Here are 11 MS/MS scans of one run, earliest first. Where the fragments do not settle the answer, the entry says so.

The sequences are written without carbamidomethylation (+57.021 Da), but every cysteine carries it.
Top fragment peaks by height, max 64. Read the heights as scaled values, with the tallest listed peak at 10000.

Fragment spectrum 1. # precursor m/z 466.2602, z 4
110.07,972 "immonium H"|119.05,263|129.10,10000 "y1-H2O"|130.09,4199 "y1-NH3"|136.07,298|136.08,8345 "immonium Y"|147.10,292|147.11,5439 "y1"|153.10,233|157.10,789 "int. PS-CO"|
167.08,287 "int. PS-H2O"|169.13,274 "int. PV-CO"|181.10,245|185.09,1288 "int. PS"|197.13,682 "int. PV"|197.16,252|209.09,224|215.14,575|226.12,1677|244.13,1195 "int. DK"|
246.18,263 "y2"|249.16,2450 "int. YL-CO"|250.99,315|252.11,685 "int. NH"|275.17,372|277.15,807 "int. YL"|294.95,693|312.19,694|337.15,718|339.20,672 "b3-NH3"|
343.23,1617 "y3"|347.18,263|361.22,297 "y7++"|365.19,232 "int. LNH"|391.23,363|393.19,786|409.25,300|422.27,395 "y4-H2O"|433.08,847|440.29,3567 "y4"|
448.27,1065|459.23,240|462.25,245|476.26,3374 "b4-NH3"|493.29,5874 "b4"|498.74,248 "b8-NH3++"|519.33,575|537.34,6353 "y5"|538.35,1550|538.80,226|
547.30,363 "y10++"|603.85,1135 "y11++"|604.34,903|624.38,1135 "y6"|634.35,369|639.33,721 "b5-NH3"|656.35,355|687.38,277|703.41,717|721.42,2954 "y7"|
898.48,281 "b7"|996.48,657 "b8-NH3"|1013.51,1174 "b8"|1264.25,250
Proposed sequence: KLNHYLEDKPSPPPVK
Probability correct: 99%

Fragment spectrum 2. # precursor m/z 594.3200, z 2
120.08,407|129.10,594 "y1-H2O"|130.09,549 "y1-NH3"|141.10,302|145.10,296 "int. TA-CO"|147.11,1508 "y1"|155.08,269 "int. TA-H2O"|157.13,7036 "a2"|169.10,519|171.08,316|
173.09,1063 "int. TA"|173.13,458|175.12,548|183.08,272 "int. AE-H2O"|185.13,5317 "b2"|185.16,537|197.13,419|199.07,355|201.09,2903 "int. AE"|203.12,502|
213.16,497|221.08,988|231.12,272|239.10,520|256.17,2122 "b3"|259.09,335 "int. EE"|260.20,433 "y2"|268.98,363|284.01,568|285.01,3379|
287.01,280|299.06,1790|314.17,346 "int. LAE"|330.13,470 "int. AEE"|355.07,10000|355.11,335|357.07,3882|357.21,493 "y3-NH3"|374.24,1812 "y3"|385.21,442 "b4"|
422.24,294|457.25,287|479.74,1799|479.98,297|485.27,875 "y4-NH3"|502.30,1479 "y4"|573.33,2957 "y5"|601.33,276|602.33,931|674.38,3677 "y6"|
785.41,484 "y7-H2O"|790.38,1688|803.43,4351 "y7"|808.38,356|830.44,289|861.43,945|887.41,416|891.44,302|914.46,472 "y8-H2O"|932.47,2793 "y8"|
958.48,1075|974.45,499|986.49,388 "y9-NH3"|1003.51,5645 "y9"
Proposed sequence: ALAEETAQNLK
Probability correct: 99%

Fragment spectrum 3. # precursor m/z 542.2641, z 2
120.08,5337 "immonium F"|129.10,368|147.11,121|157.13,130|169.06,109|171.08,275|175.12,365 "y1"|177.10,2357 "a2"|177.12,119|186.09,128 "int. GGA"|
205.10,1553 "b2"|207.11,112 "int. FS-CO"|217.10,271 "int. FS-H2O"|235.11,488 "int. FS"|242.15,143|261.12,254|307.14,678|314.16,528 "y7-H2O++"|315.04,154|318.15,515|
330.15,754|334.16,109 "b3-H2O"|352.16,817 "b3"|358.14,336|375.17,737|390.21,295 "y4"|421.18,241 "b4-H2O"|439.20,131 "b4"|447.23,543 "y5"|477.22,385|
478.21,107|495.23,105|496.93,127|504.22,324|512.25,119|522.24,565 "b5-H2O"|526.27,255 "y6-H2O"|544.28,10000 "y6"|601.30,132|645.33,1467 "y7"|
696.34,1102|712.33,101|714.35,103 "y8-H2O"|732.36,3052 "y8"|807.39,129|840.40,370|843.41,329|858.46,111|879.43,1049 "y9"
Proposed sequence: GFFSTPGGASR
Probability correct: 99%

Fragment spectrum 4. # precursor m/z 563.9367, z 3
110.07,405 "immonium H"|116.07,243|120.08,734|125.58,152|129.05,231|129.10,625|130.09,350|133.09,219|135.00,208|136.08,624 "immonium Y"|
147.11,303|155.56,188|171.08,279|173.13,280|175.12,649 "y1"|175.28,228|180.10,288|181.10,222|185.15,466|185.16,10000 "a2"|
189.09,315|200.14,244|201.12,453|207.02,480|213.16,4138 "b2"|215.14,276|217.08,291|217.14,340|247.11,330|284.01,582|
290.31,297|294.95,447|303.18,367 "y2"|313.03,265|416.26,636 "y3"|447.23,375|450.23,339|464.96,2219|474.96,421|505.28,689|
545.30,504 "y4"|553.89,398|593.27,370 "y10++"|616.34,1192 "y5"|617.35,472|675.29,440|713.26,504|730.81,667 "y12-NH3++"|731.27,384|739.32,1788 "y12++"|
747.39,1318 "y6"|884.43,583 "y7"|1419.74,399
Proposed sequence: LVEYDADHMAQ(+0.98)LQR
Probability correct: 99%

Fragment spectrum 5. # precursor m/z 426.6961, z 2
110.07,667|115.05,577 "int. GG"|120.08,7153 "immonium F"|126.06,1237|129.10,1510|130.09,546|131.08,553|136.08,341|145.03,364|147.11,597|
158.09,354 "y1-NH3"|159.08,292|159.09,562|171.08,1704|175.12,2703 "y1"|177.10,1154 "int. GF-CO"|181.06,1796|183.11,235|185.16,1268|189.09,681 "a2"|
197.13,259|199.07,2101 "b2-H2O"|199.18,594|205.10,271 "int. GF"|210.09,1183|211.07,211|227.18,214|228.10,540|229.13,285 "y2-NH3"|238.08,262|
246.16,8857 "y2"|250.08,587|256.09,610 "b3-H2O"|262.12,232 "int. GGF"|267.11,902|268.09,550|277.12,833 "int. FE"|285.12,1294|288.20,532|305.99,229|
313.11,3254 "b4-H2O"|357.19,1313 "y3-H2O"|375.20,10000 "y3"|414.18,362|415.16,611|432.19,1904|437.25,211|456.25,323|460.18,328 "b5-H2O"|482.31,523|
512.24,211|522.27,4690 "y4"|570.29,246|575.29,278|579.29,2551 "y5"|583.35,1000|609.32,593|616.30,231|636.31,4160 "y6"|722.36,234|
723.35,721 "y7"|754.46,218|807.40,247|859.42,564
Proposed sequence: ESGGFEAR
Probability correct: 99%

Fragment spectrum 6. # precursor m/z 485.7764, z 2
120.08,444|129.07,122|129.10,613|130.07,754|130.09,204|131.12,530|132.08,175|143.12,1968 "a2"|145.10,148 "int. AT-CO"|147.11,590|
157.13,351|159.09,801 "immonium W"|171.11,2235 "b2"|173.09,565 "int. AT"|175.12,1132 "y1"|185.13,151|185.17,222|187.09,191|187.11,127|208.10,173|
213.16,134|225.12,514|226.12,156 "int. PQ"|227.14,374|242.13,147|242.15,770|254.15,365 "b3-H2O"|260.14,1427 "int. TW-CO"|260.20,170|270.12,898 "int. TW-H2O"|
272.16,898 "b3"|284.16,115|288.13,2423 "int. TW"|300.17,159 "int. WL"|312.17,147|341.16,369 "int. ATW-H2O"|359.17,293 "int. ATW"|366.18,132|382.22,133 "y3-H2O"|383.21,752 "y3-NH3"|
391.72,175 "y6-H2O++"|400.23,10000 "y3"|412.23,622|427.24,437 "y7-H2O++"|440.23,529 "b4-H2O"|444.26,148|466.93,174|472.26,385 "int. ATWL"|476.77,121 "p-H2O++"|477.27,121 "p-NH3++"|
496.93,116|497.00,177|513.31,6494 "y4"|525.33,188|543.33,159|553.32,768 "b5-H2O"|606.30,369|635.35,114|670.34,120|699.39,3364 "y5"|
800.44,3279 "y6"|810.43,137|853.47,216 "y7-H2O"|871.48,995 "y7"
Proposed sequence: VATWLPQR
Probability correct: 99%

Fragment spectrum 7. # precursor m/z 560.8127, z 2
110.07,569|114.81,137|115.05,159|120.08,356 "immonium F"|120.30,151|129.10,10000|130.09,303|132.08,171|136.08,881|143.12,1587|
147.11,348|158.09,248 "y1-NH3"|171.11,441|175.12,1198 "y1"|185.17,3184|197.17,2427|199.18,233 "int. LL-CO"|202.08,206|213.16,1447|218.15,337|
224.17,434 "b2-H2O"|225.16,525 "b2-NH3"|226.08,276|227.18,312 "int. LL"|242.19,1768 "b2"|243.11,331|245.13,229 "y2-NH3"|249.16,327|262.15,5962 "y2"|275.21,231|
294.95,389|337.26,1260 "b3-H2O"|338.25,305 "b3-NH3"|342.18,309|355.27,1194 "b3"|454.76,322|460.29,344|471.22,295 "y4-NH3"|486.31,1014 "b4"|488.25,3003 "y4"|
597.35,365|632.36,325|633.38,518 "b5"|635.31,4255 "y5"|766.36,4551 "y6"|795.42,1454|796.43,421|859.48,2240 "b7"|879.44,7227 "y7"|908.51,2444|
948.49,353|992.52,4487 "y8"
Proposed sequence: KLLMFPESR
Probability correct: 99%

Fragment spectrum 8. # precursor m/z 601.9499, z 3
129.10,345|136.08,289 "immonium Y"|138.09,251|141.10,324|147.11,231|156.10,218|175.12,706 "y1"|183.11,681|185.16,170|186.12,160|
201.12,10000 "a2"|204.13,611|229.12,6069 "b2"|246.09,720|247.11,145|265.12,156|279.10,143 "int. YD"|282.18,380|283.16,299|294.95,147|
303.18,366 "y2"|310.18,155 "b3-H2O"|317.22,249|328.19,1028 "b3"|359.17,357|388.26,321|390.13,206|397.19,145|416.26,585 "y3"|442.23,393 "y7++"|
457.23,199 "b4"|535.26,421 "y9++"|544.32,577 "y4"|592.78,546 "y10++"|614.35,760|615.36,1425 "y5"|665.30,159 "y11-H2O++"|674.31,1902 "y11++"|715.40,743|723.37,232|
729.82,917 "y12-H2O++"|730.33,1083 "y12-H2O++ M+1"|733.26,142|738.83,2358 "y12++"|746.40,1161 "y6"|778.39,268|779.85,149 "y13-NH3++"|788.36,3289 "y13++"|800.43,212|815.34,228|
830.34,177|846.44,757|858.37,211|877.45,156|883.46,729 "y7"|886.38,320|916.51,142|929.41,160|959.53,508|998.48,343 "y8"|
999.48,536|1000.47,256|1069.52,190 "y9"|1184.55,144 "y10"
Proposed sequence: DLVEYDADHMAQLQR
Probability correct: 99%

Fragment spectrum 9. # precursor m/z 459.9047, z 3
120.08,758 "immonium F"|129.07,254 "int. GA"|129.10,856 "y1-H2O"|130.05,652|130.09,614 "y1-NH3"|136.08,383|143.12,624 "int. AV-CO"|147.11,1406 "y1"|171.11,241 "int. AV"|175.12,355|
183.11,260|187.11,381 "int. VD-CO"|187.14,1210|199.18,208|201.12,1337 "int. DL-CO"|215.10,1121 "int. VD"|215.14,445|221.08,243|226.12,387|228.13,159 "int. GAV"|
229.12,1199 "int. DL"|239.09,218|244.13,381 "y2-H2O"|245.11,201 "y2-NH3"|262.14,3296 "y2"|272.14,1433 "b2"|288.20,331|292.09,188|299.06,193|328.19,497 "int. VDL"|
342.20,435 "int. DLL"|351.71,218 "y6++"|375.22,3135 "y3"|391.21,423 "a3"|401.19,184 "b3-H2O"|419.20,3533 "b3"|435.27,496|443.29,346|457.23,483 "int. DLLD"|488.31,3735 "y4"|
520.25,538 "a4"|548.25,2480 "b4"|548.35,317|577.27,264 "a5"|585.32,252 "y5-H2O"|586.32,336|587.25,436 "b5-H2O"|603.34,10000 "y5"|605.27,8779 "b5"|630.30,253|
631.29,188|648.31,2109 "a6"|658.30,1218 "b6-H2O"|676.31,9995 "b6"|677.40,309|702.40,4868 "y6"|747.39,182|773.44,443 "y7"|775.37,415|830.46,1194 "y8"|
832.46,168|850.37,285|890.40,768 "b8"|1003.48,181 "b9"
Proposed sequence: RDFEGAVDLLDK
Probability correct: 99%

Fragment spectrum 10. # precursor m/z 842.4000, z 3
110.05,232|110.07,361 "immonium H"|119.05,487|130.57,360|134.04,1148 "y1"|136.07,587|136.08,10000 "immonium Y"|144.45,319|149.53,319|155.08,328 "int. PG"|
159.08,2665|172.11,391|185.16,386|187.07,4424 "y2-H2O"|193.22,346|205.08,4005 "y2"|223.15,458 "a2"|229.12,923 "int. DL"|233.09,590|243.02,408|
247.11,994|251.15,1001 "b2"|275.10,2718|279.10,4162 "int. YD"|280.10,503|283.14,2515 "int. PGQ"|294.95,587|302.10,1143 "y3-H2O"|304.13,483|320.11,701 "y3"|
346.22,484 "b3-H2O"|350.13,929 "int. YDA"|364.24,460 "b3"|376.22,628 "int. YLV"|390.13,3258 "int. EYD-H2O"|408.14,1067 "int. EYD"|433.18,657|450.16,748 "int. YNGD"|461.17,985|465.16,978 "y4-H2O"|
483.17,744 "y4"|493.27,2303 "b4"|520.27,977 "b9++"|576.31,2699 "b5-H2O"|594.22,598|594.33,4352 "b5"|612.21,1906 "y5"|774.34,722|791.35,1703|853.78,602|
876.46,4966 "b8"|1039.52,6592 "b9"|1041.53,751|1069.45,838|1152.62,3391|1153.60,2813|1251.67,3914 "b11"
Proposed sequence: HLLETPGQYLVYNGDLVEYDAD with an M+1 precursor
Probability correct: 55%
Other possibilities: HLLETPGQYLVYN(+0.98)GDLVEYDAD [35%]

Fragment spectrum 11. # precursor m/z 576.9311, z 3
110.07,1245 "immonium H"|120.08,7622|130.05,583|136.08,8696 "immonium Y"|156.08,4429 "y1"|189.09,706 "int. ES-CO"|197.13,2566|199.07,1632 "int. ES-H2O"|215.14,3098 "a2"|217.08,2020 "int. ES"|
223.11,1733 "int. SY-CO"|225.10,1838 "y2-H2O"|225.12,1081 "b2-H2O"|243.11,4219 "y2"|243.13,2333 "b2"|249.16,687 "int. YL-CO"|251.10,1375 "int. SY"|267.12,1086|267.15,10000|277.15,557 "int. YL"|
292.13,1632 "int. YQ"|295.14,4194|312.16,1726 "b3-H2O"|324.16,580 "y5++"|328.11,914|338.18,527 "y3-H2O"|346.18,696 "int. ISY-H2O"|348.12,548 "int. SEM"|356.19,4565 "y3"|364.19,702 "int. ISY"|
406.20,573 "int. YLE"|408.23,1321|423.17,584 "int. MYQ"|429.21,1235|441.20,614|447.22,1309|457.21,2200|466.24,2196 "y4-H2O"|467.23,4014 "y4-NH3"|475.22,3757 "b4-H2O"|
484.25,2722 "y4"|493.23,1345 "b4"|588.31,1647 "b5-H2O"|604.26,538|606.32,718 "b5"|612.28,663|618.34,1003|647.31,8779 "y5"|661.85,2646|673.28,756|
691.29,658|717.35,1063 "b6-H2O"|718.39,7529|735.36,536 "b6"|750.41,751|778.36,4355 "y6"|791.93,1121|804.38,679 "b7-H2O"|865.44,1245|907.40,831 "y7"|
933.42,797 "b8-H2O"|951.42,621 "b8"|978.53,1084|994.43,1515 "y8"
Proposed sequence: EISYLESEMYQLSH
Probability correct: 99%

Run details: The sample under study is from Homo sapiens. Fragmentation type: HCD.